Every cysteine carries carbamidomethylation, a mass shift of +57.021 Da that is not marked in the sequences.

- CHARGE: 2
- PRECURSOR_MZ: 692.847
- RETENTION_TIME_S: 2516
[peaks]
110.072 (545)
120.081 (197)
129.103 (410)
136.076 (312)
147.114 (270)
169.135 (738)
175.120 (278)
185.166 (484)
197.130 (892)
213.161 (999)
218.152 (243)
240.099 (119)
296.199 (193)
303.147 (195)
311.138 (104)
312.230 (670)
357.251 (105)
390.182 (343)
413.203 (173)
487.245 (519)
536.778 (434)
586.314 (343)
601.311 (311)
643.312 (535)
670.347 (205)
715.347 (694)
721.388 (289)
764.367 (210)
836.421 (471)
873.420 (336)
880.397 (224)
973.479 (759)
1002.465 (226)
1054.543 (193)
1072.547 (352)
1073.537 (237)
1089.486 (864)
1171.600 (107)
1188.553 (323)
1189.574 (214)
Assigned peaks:
303.15 → y2
390.18 → y3
715.35 → y6
873.42 → y8
1002.47 → y9
1089.49 → y10
1188.55 → y11
643.31 → y12++
197.13 → b2
296.20 → b3
670.35 → b7
601.31 → b12-H2O++
169.14 → a2
110.07 → immonium H
120.08 → immonium F
Call: VPVSESAPLDSHF [secure]
Monoisotopic mass: 1383.6670 Da
Matched intensity: 44%
Backbone bonds with an ion: 8 of 12
Precursor neutral mass: 1383.679 Da
Order not shown by the fragments: S6-A7, P8-D10, H12-F13

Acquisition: Sample source (organism): Homo sapiens. The peptide ions were fragmented by HCD.